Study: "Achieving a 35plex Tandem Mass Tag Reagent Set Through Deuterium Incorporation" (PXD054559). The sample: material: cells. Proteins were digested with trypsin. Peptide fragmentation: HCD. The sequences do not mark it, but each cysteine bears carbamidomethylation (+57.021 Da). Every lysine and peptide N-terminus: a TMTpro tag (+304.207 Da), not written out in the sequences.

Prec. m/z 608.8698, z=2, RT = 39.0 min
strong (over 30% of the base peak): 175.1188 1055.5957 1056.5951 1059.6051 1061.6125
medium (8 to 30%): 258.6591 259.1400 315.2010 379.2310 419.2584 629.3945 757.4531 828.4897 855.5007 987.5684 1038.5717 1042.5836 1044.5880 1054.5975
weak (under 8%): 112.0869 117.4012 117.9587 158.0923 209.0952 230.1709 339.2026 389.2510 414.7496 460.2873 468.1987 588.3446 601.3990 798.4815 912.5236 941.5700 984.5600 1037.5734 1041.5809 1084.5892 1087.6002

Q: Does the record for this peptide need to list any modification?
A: Negative.

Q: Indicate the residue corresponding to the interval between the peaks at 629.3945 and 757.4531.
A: gap=128.0586; residue=glutamine (Q); residue mass=128.0586

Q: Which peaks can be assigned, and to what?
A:
175.1188  y1
389.2510  y3
460.2873  y4
588.3446  y5
798.4815  y7
855.5007  y8
419.2584  b2
629.3945  b4
757.4531  b5
828.4897  b6
941.5700  b7
158.0923  y1-NH3
259.1400  y2-NH3
601.3990  a4
339.2026  int PLQ
112.0869  imm. R-NH3

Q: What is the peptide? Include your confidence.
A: GGPLQALTR
Estimated probability: 0.99

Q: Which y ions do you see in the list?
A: y1, y3, y4, y5, y7 and y8.